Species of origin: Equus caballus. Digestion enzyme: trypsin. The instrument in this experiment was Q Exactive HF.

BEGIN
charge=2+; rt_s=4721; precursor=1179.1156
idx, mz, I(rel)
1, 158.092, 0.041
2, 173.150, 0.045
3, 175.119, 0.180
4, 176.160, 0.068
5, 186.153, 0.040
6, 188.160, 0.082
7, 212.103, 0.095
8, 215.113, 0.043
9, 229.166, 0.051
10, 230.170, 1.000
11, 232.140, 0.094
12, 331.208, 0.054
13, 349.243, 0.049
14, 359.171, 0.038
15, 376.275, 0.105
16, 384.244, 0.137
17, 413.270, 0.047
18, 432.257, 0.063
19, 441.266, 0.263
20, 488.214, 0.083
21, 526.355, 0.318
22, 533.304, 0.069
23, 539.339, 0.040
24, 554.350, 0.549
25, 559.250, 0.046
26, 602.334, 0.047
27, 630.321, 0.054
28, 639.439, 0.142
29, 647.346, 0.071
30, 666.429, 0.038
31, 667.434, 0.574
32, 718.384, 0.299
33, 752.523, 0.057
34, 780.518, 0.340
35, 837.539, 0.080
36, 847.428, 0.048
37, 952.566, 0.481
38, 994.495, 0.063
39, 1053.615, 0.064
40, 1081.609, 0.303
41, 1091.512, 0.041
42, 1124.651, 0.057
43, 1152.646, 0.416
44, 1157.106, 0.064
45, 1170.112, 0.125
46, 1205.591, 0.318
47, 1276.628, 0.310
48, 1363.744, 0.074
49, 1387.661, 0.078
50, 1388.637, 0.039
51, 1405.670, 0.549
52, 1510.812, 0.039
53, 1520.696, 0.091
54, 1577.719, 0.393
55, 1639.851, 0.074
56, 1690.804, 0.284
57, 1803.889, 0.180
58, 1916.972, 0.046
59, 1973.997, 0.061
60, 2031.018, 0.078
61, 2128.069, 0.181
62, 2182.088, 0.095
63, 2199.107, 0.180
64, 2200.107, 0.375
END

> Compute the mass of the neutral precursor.
2356.217 Da, which is the difference m/z − 1.00728 multiplied by 2.

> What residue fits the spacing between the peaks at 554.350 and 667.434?
The peaks are 113.084 apart, matching leucine or isoleucine (L/I) with residue mass 113.084.

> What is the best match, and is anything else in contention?
(+229.16)-PGGLLLGDEAPNFEANTTVGR (0.99)

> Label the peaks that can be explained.
175.119,y_1
232.140,y_2
331.208,y_3
432.257,y_4
533.304,y_5
647.346,y_6
718.384,y_7
847.428,y_8
994.495,y_9
1205.591,y_11
1276.628,y_12
1405.670,y_13
1520.696,y_14
1577.719,y_15
1690.804,y_16
1803.889,y_17
1916.972,y_18
1973.997,y_19
2031.018,y_20
384.244,b_2
441.266,b_3
554.350,b_4
667.434,b_5
780.518,b_6
837.539,b_7
952.566,b_8
1081.609,b_9
1152.646,b_10
1363.744,b_12
1510.812,b_13
1639.851,b_14
158.092,y_1-NH3
215.113,y_2-NH3
630.321,y_6-NH3
1091.512,y_10-NH3
1387.661,y_13-H2O
1388.637,y_13-NH3
413.270,a_3
526.355,a_4
639.439,a_5
752.523,a_6
1053.615,a_9
1124.651,a_10
1170.112,prec-H2O++
212.103,internal PN
359.171,internal PNF
488.214,internal PNFE
559.250,internal PNFEA
230.170,cleaved tag

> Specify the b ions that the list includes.
b2, b3, b4, b5, b6, b7, b8, b9, b10, b12, b13 and b14.

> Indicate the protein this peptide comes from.
Peroxiredoxin-6 (PRDX6, F7AXI9), residues 2 to 22.

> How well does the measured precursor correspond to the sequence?
Calculation gives m/z 1179.1186, hence an error of -2.5 ppm.

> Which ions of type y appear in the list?
y1, y2, y3, y4, y5, y6, y7, y8, y9, y11, y12, y13, y14, y15, y16, y17, y18, y19 and y20.